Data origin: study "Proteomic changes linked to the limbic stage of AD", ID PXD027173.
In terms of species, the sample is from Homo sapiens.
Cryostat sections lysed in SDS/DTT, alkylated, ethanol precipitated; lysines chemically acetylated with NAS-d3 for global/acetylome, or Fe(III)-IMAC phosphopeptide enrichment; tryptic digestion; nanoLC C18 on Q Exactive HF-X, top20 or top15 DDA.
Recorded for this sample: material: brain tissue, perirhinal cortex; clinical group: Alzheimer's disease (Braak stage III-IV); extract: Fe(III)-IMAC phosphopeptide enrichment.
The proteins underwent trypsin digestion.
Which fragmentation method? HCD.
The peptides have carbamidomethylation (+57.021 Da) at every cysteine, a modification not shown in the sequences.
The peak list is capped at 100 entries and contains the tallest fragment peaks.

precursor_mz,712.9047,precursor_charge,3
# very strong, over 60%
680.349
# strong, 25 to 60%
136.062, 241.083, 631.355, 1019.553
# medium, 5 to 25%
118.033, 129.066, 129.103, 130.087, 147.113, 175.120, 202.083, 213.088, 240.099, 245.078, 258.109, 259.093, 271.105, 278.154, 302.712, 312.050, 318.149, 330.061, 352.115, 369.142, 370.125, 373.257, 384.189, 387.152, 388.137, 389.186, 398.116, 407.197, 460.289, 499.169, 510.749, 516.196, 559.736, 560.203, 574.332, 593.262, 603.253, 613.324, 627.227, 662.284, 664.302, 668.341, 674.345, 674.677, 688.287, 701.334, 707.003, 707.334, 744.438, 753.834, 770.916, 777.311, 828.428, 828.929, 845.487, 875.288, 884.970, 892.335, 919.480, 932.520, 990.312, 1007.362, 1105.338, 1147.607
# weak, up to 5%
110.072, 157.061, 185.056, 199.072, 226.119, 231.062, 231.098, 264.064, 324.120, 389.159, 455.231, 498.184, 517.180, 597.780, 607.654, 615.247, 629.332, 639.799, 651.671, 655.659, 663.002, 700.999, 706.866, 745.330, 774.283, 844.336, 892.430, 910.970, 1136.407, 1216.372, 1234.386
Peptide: GAEEEEEEEDDDS[Phospho]GEEMK
Conf.: firm
Molecular formula: C78H118N19O47PS; Precursor error: +1.7 ppm; Explained intensity: 20%; Source protein: Dematin (DMTN, Q08495)
Fragment matches:
| m/z | ion |
|---|---|
| 129.066 | b2 |
| 129.103 | y1-H2O |
| 130.087 | y1-NH3 |
| 147.113 | y1 |
| 240.099 | b3-H2O |
| 258.109 | b3 |
| 278.154 | y2 |
| 369.142 | b4-H2O |
| 387.152 | b4 |
| 389.159 | y7-H3PO4^2 |
| 389.186 | y3-H2O |
| 407.197 | y3 |
| 498.184 | b5-H2O |
| 516.196 | b5 |
| 593.262 | y5 |
| 627.227 | b6-H2O |
| 662.284 | y6-H3PO4 |
| 774.283 | b7 |
| 777.311 | y7-H3PO4 |
| 875.288 | y7 |
| 892.335 | y8-H3PO4 |
| 990.312 | y8 |
| 1007.362 | y9-H3PO4 |
| 1105.338 | y9 |
| 1136.407 | y10-H3PO4 |
| 1216.372 | y10-H2O |
| 1234.386 | y10 |